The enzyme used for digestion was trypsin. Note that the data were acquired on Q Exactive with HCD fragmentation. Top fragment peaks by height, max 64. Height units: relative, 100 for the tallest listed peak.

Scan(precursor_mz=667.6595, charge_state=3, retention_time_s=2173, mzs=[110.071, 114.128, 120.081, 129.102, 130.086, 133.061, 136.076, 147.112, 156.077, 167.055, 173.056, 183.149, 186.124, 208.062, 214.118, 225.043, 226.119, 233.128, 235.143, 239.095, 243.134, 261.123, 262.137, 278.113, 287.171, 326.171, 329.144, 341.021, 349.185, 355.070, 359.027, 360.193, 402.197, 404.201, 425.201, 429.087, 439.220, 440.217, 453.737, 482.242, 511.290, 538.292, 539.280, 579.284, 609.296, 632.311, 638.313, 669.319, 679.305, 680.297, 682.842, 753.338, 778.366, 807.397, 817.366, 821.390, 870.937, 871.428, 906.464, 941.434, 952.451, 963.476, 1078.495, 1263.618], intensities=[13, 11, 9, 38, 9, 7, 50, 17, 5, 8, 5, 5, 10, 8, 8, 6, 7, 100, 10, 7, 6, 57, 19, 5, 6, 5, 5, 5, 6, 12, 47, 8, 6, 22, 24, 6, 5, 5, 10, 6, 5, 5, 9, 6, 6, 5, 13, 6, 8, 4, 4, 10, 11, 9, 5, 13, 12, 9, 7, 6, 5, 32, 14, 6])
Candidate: PYVGGYTGKDPLDNVYDK
Est. probability: 0.99
Alternative assignments: none
PTMs: none | Formula: C91H133N21O30 | Theoretical neutral mass: 1999.9527 Da | Precursor mass error: +2.0 ppm
Labelled peaks: y1-H2O (129.102), y1-NH3 (130.086), immonium Y (136.076), y1 (147.112), int. GK (186.124), int. NV (214.118), a2 (233.128), b2 (261.123), y2 (262.137), int. GGY (278.113), int. TGK (287.171), int. DPL (326.171), int. DNV (329.144), b3 (360.193), int. TGKD (402.197), y3 (425.201), y8^2 (482.242), int. PLDNV (539.280), y11^2 (632.311), y5 (638.313), y12^2 (682.842), y6 (753.338), y15^2 (821.390), y17^2 (952.451), y8 (963.476), y9 (1078.495), y11 (1263.618)